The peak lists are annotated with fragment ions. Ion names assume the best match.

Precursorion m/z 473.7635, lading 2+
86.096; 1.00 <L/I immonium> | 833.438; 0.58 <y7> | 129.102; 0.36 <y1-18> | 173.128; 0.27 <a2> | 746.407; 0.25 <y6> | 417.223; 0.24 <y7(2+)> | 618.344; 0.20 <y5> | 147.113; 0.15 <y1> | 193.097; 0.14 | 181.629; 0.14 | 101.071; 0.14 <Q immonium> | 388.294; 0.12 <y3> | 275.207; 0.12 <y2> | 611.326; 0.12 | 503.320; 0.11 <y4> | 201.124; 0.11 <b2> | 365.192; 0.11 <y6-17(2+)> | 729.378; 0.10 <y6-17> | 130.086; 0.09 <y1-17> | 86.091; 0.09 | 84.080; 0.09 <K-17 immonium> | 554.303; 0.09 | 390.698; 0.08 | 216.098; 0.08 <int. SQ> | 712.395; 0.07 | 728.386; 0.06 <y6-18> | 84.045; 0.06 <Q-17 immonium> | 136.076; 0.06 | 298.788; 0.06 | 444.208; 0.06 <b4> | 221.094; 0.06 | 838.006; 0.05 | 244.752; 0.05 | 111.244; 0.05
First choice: LSQDDLKK, very high
Modifications: none; Elemental formula: C40H71N11O15; Neutral mass: 945.512 Da; Order taken from the database: none

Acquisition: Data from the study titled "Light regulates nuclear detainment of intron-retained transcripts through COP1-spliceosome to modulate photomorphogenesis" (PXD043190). Derived from Arabidopsis thaliana. Recorded for this sample: genotype: DCS1 overexpression (YFP tag); treatment: immunoprecipitation bait DCS1 (YFP tag). The enzyme used for digestion was trypsin. Run on Orbitrap Fusion, fragmented with HCD.